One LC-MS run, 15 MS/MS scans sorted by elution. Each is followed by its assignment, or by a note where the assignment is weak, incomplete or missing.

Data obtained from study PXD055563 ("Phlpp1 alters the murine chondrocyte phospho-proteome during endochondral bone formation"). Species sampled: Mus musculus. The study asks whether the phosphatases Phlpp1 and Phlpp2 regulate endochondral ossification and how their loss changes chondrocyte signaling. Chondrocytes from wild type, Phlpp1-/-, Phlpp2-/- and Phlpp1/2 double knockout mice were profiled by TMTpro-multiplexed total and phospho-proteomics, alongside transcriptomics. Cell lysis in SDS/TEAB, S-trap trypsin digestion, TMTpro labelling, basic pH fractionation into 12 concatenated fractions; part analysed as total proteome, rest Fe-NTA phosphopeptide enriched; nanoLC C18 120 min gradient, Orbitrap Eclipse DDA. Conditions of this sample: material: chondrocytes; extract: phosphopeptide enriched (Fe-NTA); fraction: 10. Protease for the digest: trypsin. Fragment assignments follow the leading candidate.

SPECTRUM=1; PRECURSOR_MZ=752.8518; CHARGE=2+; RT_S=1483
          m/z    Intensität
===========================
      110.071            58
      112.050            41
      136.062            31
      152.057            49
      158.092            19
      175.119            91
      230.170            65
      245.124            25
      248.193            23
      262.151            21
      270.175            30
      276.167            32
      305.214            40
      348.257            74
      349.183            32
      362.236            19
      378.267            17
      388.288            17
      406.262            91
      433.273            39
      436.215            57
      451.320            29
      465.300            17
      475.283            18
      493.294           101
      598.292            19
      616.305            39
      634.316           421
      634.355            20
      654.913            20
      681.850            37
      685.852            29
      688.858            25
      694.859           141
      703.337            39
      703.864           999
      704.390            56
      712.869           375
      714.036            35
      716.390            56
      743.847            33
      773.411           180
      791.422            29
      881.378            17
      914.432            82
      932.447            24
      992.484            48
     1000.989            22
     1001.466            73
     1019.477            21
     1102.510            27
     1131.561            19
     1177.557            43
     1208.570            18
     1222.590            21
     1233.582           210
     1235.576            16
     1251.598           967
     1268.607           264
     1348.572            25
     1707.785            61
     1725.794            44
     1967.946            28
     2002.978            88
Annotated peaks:
175.12 y1+
262.15 y2+
349.18 y3+
436.22 y4+
634.32 y6+
406.26 b1+
493.29 b2+
704.39 b4+
158.09 y1-NH3+
245.12 y2-NH3+
616.31 y6-H2O+
703.34 y7-H3PO4+
914.43 y9-H3PO4+
1001.47 y10-H3PO4+
475.28 b2-H2O+
773.41 b5-H3PO4+
378.27 a1+
465.30 a2+
703.86 precursor-H3PO4++
743.85 precursor-H2O++
305.21 whole tag
Assignment: (+304.21)-TSPNS(+79.97)PTSSSR
Chance of being right: 98%
Alternative assignments: -
Modified residues: a TMTpro tag on the N-terminus and phosphorylation on S5 | Protein's organism: Mus musculus | Measured neutral mass: 1503.689 Da

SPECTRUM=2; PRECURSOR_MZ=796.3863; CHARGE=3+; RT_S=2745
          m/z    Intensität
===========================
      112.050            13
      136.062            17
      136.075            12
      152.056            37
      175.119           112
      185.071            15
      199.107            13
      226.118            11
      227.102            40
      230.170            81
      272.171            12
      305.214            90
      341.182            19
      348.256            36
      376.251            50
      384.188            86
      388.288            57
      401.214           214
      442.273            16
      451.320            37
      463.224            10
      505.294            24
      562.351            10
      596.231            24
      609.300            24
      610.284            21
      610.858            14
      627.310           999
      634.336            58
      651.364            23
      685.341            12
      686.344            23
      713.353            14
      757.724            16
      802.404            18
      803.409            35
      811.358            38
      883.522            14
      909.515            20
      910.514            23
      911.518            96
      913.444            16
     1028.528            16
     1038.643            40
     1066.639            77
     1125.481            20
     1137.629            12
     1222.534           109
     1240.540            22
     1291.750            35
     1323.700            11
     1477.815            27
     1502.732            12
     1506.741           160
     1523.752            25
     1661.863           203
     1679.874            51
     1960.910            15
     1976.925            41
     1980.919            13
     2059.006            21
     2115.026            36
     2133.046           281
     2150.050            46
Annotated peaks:
175.12 y1+
401.21 y3+
627.31 y5+
376.25 b1+
505.29 b2+
634.34 b3+
1066.64 b4+
610.86 b6++
1291.75 b7+
1477.82 b9+
384.19 y3-NH3+
609.30 y5-H2O+
610.28 y5-NH3+
811.36 y7-H3PO4+
1125.48 y11-H3PO4+
1222.53 y12-H3PO4+
1661.86 b11-H3PO4+
348.26 a1+
1038.64 a4+
199.11 internal PE-CO
226.12 internal PGA
227.10 internal PE
562.35 internal EK(+304.21)
305.21 whole tag
Assignment: (+304.21)-AEEK(+304.21)PGAADS(+79.97)DPEPER with an M+1 precursor
Chance of being right: 99%
Alternative assignments: -
Modified residues: a TMTpro tag on the N-terminus, a TMTpro tag on K4 and phosphorylation on S10 | Protein's organism: Mus musculus | Measured neutral mass: 2386.137 Da (M+1 peak)

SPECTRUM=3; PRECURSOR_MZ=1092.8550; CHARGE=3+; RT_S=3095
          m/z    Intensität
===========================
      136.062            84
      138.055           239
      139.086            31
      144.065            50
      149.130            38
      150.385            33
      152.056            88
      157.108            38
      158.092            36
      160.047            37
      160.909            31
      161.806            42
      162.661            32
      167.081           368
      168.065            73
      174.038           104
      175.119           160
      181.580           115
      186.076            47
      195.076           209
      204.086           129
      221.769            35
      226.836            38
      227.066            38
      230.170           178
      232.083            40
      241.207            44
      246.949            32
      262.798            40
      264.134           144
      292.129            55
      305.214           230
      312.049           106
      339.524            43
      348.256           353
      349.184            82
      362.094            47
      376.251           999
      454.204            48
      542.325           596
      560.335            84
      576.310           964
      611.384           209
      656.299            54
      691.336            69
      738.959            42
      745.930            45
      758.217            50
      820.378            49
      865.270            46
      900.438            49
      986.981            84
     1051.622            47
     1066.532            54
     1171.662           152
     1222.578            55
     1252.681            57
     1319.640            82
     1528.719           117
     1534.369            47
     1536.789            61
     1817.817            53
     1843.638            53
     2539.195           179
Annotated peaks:
175.12 y1+
349.18 y3+
576.31 y6+
691.34 y7+
820.38 y8+
1252.68 y9+
986.98 y16++
376.25 b1+
157.11 y1-H2O+
158.09 y1-NH3+
542.33 b3-H3PO4+
348.26 a1+
305.21 whole tag
Assignment: (+304.21)-APS(+79.97)PPPTASNSSN(+0.98)SQSEK(+304.21)EDGAVSSR
Chance of being right: 45%
Alternative assignments: (+304.21)-APS(+79.97)PPPTASNSSNSQ(+0.98)SEK(+304.21)EDGAVSSR 20%; (+304.21)-APS(+79.97)PPPTASN(+0.98)SSNSQSEK(+304.21)EDGAVSSR 20%
Protein's organism: Mus musculus | Measured neutral mass: 3275.543 Da

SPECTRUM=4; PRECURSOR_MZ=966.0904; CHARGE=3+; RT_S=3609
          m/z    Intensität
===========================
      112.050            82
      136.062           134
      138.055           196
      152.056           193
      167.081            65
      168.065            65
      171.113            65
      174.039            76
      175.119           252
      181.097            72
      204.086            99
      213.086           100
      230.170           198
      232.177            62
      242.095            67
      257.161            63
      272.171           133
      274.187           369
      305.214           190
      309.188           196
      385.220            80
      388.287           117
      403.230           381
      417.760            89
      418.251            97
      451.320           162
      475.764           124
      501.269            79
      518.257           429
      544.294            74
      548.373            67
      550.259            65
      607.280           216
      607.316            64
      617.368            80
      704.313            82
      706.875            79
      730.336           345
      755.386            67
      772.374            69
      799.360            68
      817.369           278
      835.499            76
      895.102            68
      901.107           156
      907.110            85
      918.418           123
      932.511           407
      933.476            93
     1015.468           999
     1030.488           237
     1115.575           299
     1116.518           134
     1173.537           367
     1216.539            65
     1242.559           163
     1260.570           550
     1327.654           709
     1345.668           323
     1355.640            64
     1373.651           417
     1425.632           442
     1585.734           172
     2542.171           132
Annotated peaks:
175.12 y1+
274.19 y2+
403.23 y3+
518.26 y4+
730.34 y6+
817.37 y7+
918.42 y8+
1015.47 y9+
1116.52 y10+
1173.54 y11+
1260.57 y12+
1373.65 y13+
1585.73 y15+
1030.49 b6+
257.16 y2-NH3+
385.22 y3-H2O+
799.36 y7-H2O+
1242.56 y12-H2O+
1355.64 y13-H2O+
617.37 b3-H3PO4+
309.19 b3-H3PO4++
932.51 b6-H3PO4+
550.26 b7-H3PO4++
607.28 b8-H3PO4++
1425.63 b10-H3PO4+
213.09 internal PD
305.21 whole tag
Assignment: (+304.21)-S(+79.97)RSLSN(+0.98)S(+79.97)NPDISGTPTSPDDEVR
Chance of being right: 90%
Alternative assignments: -
Modified residues: a TMTpro tag on the N-terminus, phosphorylation on S1, deamidation on N6 and phosphorylation on S7 | Protein's organism: Mus musculus | Measured neutral mass: 2895.249 Da

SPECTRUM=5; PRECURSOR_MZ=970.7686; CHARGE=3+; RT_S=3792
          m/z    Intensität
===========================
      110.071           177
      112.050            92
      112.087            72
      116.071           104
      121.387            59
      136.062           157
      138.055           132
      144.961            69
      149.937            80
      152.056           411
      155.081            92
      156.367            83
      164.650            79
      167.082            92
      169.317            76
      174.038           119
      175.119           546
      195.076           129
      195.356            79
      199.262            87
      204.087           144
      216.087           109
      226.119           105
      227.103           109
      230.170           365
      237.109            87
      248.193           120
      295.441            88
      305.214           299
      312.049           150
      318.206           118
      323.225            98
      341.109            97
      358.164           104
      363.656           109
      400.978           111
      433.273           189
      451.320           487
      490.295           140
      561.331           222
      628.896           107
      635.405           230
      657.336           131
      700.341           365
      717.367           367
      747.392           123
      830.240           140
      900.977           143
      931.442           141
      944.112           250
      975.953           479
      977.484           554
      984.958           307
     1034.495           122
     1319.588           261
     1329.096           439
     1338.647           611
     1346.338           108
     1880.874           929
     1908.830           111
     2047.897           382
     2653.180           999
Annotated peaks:
175.12 y1+
717.37 y6+
977.48 y8+
1338.65 y11+
1880.87 y15+
433.27 b1+
490.30 b2+
561.33 b3+
747.39 b5+
700.34 y6-NH3+
931.44 b7-H3PO4+
112.09 imm R-NH3
305.21 whole tag
Assignment: (+304.21)-QGAGEN(+0.98)S(+79.97)PC(+57.02)REPYTPYPPGYQR with an M+1 precursor
Chance of being right: 90%
Alternative assignments: -
Modified residues: a TMTpro tag on the N-terminus, deamidation on N6, phosphorylation on S7 and carbamidomethylation on C9 | Protein's organism: Mus musculus | Measured neutral mass: 2909.284 Da (M+1 peak)

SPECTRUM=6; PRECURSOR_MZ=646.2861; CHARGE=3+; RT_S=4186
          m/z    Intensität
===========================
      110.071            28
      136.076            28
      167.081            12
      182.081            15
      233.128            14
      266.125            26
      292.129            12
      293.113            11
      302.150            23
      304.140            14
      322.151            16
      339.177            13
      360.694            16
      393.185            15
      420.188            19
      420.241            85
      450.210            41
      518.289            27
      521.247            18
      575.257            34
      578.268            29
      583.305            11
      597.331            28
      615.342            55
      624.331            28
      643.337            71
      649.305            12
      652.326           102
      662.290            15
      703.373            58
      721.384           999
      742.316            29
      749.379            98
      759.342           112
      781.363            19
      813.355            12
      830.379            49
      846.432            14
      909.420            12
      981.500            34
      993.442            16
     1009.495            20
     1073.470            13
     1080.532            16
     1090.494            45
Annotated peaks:
182.08 y1+
575.26 y4+
662.29 y5+
759.34 y6+
830.38 y7+
993.44 y8+
1090.49 y9+
420.24 b1+
583.31 b2+
292.13 y2-H2O+
293.11 y2-NH3+
420.19 y3-H2O+
742.32 y6-NH3+
813.36 y7-NH3+
1073.47 y9-NH3+
652.33 b3-H3PO4+
749.38 b4-H3PO4+
846.43 b5-H3PO4+
1009.50 b6-H3PO4+
1080.53 b7-H3PO4+
304.14 internal PSH-H2O
322.15 internal PSH
393.19 internal APSH
450.21 internal PSHQ
578.27 internal PSHQQ
110.07 imm H
136.08 imm Y
Assignment: (+304.21)-DYS(+79.97)PPYAPSHQQY
Chance of being right: 99%
Alternative assignments: -
Modified residues: a TMTpro tag on the N-terminus and phosphorylation on S3 | Protein's organism: Mus musculus | Measured neutral mass: 1935.836 Da

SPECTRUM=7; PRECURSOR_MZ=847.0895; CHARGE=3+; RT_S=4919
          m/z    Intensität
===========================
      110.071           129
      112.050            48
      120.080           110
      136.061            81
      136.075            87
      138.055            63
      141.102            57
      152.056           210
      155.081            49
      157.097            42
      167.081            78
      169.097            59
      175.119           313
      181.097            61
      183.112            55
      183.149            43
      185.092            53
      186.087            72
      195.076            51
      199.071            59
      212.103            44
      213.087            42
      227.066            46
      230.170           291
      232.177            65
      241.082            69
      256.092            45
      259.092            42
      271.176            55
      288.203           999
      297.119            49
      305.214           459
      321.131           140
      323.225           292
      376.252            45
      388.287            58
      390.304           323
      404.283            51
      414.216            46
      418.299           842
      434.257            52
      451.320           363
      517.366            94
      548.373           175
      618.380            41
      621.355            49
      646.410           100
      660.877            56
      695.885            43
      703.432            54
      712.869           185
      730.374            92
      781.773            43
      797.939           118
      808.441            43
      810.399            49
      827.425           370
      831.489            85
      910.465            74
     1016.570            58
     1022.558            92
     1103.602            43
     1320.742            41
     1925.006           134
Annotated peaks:
175.12 y1+
418.30 b1+
517.37 b2+
646.41 b3+
703.43 b4+
831.49 b5+
1016.57 b7+
1103.60 b8+
390.30 a1+
305.21 whole tag
Assignment: (+304.21)-IVEGQGQSSEVIS(+79.97)PPEEVNR with an M+1 precursor
Chance of being right: 50%
Alternative assignments: -
Measured neutral mass: 2538.247 Da (M+1 peak)

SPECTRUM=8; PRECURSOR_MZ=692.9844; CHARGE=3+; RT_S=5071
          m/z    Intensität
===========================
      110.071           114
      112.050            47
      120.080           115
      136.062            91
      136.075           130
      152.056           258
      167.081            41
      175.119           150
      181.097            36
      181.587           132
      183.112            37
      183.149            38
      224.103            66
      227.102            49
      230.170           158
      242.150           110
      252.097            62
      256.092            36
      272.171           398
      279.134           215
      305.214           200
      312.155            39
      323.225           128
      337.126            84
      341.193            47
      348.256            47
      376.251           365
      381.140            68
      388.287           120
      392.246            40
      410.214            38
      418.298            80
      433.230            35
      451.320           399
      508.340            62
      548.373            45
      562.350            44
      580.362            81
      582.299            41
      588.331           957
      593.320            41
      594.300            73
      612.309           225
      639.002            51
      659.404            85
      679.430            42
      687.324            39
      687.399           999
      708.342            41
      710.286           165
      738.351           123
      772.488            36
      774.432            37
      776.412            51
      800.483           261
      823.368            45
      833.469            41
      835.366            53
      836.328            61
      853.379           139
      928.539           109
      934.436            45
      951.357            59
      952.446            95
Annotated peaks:
175.12 y1+
272.17 y2+
710.29 y6+
376.25 b1+
588.33 b3+
687.40 b4+
800.48 b5+
928.54 b6+
341.19 y3-H3PO4+
612.31 y6-H3PO4+
836.33 y8-H3PO4+
951.36 y9-H3PO4+
348.26 a1+
659.40 a4+
772.49 a5+
242.15 internal LQ
312.16 internal PDV
305.21 whole tag
Assignment: (+304.21)-APDVLQVDGS(+79.97)PSSS(+79.97)PR with an M+1 precursor
Chance of being right: 95%
Alternative assignments: -
Modified residues: a TMTpro tag on the N-terminus, phosphorylation on S10 and phosphorylation on S14 | Protein's organism: Mus musculus | Measured neutral mass: 2075.931 Da (M+1 peak)

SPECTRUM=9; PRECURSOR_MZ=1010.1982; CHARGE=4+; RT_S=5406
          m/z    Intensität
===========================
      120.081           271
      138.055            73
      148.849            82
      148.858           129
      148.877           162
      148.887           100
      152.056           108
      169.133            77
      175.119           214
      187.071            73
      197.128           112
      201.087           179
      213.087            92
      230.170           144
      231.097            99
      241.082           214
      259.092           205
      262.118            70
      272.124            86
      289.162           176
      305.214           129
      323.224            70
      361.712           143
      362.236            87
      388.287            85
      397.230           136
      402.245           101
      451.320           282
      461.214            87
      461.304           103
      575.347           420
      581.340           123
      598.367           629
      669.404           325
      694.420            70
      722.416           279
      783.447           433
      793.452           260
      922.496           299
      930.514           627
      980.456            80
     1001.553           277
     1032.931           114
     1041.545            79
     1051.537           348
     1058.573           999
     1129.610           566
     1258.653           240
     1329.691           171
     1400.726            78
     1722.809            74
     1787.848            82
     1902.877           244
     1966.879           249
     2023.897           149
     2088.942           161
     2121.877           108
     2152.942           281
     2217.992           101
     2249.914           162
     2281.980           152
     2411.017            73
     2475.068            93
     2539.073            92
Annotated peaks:
175.12 y1+
289.16 y2+
402.25 y3+
598.37 y5+
669.40 y6+
783.45 y7+
930.51 y8+
1001.55 y9+
1058.57 y10+
1129.61 y11+
1258.65 y12+
1329.69 y13+
1400.73 y14+
1787.85 y17+
2088.94 y20+
2217.99 y21+
362.24 b1+
461.30 b2+
575.35 b3+
722.42 b4+
793.45 b5+
922.50 b6+
1051.54 b7+
1032.93 b15++
2121.88 b16+
581.34 y5-NH3+
1041.55 y10-NH3+
1722.81 b13-H3PO4+
1966.88 b15-H3PO4+
2023.90 b16-H3PO4+
2152.94 b17-H3PO4+
2281.98 b18-H3PO4+
2411.02 b19-H3PO4+
694.42 a4+
169.13 internal PV-CO
187.07 internal GE
197.13 internal PV
201.09 internal AE
231.10 internal EE-CO
241.08 internal EE-H2O
259.09 internal EE
262.12 internal NF
272.12 internal EAA
120.08 imm F
305.21 whole tag
Assignment: (+304.21)-GVNFAEEPM(+15.99)RSDS(+79.97)EN(+0.98)GEEEEAAEAGAFNAPVINR
Chance of being right: 90%
Alternative assignments: -
Modified residues: a TMTpro tag on the N-terminus, oxidation on M9, phosphorylation on S13 and deamidation on N15 | Protein's organism: Mus musculus | Measured neutral mass: 4036.764 Da

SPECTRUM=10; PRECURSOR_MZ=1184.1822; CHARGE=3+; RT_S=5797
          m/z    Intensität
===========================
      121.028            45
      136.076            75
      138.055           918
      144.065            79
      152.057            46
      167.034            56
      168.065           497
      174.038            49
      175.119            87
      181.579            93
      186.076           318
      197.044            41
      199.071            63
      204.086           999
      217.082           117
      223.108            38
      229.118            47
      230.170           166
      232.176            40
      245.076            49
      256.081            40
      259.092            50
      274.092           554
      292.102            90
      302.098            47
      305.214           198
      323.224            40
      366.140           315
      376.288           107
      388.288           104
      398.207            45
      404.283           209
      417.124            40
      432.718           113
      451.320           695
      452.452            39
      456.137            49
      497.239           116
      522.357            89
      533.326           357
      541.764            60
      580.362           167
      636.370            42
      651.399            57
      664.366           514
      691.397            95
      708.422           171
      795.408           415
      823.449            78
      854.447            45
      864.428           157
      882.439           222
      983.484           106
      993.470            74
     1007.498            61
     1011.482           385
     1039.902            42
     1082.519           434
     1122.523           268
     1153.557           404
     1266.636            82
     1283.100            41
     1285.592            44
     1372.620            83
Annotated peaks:
451.32 y1+
580.36 y2+
708.42 y3+
823.45 y4+
404.28 b1+
533.33 b2+
664.37 b3+
795.41 b4+
882.44 b5+
1011.48 b6+
1082.52 b7+
1153.56 b8+
1266.64 b9+
691.40 y3-NH3+
1007.50 y6-H3PO4+
1122.52 y7-H3PO4+
1285.59 y8-H3PO4+
1372.62 y9-H3PO4+
864.43 b5-H2O+
993.47 b6-H2O+
376.29 a1+
636.37 a3+
854.45 a5+
983.48 a6+
199.07 internal SE-H2O
217.08 internal SE
229.12 internal DL
245.08 internal ED
302.10 internal GED
136.08 imm Y
305.21 whole tag
Assignment: (+304.21)-VEMMSEAALNGNGEDLNSYDS(+79.97)DDQEK(+304.21) with an M+1 precursor
Chance of being right: 35%
Alternative assignments: (+304.21)-VEMMSEAALNGN(+0.98)GEDLNS(+79.97)YDSDDQEK(+304.21) 25%; (+304.21)-VEMMSEAALN(+0.98)GNGEDLNS(+79.97)YDSDDQEK(+304.21) 20%; (+304.21)-VEMMSEAALNGNGEDLN(+0.98)S(+79.97)YDSDDQEK(+304.21) 5%
Protein's organism: Mus musculus | Measured neutral mass: 3549.525 Da (M+1 peak)

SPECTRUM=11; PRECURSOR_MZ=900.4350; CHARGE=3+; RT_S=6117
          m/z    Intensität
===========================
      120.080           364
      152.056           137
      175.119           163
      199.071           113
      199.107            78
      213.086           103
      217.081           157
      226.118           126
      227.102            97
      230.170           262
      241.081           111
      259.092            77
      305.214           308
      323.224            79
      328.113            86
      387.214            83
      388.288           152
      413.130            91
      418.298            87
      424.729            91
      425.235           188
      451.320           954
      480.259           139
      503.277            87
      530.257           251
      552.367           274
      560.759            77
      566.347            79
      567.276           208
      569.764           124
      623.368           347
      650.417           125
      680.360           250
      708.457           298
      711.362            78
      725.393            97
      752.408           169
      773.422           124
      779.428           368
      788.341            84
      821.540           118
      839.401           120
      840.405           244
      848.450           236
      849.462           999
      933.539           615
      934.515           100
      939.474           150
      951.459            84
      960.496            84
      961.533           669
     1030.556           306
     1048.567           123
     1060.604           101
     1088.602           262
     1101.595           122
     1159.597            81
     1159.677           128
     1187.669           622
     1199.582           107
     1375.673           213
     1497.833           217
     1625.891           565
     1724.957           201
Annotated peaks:
451.32 y1+
566.35 y2+
623.37 y3+
752.41 y4+
849.46 y5+
425.24 y5++
567.28 b2+
680.36 b3+
779.43 b4+
960.50 y6-NH3+
480.26 y6-H2O++
503.28 b2-CH4SO+
848.45 b5-H3PO4+
961.53 b6-H3PO4+
1048.57 b7-H3PO4+
305.21 whole tag
Assignment: (+304.21)-M(+15.99)DLVS(+79.97)LSEESVMQPEGDK(+304.21) with an M+1 precursor
Chance of being right: 98%
Alternative assignments: -
Modified residues: a TMTpro tag on the N-terminus, oxidation on M1, phosphorylation on S5 and a TMTpro tag on K18 | Protein's organism: Mus musculus | Measured neutral mass: 2698.283 Da (M+1 peak)

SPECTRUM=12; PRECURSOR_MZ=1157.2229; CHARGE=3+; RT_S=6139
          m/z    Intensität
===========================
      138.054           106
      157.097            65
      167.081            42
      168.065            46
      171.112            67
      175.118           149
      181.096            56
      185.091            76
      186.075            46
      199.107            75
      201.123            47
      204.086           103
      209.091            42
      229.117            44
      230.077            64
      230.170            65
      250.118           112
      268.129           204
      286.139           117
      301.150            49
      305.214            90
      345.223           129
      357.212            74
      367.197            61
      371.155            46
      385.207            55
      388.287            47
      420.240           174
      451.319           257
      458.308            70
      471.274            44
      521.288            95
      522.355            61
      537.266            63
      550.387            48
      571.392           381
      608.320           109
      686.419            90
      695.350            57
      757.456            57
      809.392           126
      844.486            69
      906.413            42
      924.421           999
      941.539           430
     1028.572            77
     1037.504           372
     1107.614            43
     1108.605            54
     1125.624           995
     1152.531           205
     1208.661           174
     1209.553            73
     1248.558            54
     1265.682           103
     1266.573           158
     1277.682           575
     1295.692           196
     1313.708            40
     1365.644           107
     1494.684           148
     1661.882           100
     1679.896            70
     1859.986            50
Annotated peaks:
175.12 y1+
345.22 y3+
458.31 y4+
571.39 y5+
686.42 y6+
757.46 y7+
844.49 y8+
941.54 y9+
471.27 y9++
1028.57 y10+
1125.62 y11+
1313.71 y13+
420.24 b1+
521.29 b2+
608.32 b3+
695.35 b4+
809.39 b5+
924.42 b6+
1037.50 b7+
1152.53 b8+
1209.55 b9+
1266.57 b10+
1365.64 b11+
1494.68 b12+
1107.61 y11-H2O+
1108.61 y11-NH3+
1208.66 y12-H2O+
1295.69 y13-H2O+
1679.90 y17-H3PO4+
906.41 b6-H2O+
1248.56 b10-H2O+
157.10 internal GV
167.08 internal PS-H2O
171.11 internal LG
181.10 internal PT-H2O
185.09 internal PS
199.11 internal PT
201.12 internal TV
229.12 internal DI
230.08 internal ND
286.14 internal IN(+0.98)G
371.16 internal PSAD
385.21 internal VSTP
305.21 whole tag
Assignment: (+304.21)-DTSSNDIN(+0.98)GGVEPTPS(+79.97)TVSTPSPSADLLGLR
Chance of being right: 90%
Alternative assignments: -
Modified residues: a TMTpro tag on the N-terminus, deamidation on N8 and phosphorylation on S16 | Protein's organism: Mus musculus | Measured neutral mass: 3468.647 Da

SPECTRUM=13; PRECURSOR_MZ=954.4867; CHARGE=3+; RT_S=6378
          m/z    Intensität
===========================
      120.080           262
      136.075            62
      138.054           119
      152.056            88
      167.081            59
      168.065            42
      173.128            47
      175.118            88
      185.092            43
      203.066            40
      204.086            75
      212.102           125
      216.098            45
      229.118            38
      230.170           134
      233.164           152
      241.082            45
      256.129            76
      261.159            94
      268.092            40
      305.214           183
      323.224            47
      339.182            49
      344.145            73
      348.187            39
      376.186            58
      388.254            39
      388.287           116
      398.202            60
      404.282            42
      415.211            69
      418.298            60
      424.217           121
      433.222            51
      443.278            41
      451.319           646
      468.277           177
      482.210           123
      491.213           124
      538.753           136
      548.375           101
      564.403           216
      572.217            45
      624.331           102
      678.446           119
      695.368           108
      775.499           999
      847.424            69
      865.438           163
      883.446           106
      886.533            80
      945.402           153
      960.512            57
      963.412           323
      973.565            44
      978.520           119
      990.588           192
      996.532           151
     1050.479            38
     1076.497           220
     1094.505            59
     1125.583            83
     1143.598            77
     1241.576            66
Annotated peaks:
451.32 y1+
564.40 y2+
678.45 y3+
775.50 y4+
388.25 y4++
990.59 y6+
468.28 b1+
1094.51 b7+
1241.58 b8+
886.53 y5-NH3+
973.57 y6-NH3+
624.33 b3-H2O+
963.41 b6-H2O+
1076.50 b7-H2O+
203.07 internal DS
212.10 internal PN
216.10 internal SQ
229.12 internal LD
233.16 internal IF-CO
261.16 internal IF
344.15 internal LDD
376.19 internal FLD
491.21 internal FLDD
120.08 imm F
136.08 imm Y
305.21 whole tag
Assignment: (+304.21)-YSSC(+47.98)STIFLDDSTVSQPNLK(+304.21)
Chance of being right: 40%
Alternative assignments: -
Measured neutral mass: 2860.438 Da

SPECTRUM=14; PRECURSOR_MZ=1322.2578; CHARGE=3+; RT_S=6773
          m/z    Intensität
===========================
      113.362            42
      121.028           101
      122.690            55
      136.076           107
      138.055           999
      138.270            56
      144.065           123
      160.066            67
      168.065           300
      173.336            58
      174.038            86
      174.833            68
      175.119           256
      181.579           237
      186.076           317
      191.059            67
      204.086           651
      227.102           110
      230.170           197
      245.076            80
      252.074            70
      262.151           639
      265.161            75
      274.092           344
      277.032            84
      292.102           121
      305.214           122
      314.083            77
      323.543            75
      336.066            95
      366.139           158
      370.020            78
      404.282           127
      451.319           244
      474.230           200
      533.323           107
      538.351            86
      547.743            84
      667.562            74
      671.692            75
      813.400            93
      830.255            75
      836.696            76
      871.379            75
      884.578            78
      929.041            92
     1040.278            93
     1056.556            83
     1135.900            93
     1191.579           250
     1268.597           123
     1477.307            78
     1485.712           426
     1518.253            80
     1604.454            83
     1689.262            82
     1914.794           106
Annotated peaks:
175.12 y1+
262.15 y2+
474.23 y4+
404.28 b1+
533.32 b2+
1191.58 b7+
1485.71 b10-H3PO4+
305.21 whole tag
Assignment: (+304.21)-VEEEERDPQS(+79.97)PEFEIEEEEEM(+15.99)LSSVIPDSR with an M+1 precursor
Chance of being right: 40%
Alternative assignments: (+304.21)-VEEEERDPQSPEFEIEEEEEM(+15.99)LS(+79.97)SVIPDSR with an M+1 precursor 10%; (+304.21)-VEEEERDPQSPEFEIEEEEEM(+15.99)LSS(+79.97)VIPDSR with an M+1 precursor 10%
Measured neutral mass: 3963.752 Da (M+1 peak)

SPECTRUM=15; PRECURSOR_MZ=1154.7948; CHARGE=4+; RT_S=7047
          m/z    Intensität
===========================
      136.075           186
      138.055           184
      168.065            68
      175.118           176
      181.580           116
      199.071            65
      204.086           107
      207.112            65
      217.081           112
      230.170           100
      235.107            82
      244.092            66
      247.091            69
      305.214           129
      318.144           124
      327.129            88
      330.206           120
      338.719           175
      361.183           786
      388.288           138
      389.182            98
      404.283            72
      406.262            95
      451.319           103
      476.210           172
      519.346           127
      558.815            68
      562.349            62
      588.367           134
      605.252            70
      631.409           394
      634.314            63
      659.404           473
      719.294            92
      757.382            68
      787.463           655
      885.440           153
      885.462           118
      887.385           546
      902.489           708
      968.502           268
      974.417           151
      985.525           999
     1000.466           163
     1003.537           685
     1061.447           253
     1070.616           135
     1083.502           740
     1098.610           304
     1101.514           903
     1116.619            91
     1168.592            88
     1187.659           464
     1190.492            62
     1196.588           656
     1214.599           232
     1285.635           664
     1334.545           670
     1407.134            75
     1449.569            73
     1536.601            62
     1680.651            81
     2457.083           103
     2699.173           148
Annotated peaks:
175.12 y1+
361.18 y3+
476.21 y4+
605.25 y5+
719.29 y6+
887.39 y8+
974.42 y9+
1061.45 y10+
1190.49 y11+
1334.55 y13+
2699.17 y23+
406.26 b1+
519.35 b2+
757.38 b4+
885.44 b5+
1000.47 b6+
1101.51 b7+
1214.60 b8+
1285.64 b9+
588.37 b3-H3PO4+
659.40 b4-H3PO4+
787.46 b5-H3PO4+
902.49 b6-H3PO4+
1003.54 b7-H3PO4+
1083.50 b7-H2O+
1116.62 b8-H3PO4+
1196.59 b8-H2O+
1187.66 b9-H3PO4+
199.07 internal DT-H2O
207.11 internal AY-CO
217.08 internal DT
235.11 internal AY
244.09 internal QD
562.35 internal EK(+304.21)
136.08 imm Y
305.21 whole tag
Assignment: (+304.21)-TIS(+79.97)AQDTLAYATALLNEK(+304.21)EQSGSSNGSESSPANEN(+0.98)GER
Chance of being right: 90%
Alternative assignments: -
Modified residues: a TMTpro tag on the N-terminus, phosphorylation on S3, a TMTpro tag on K18 and deamidation on N35 | Protein's organism: Mus musculus | Measured neutral mass: 4615.150 Da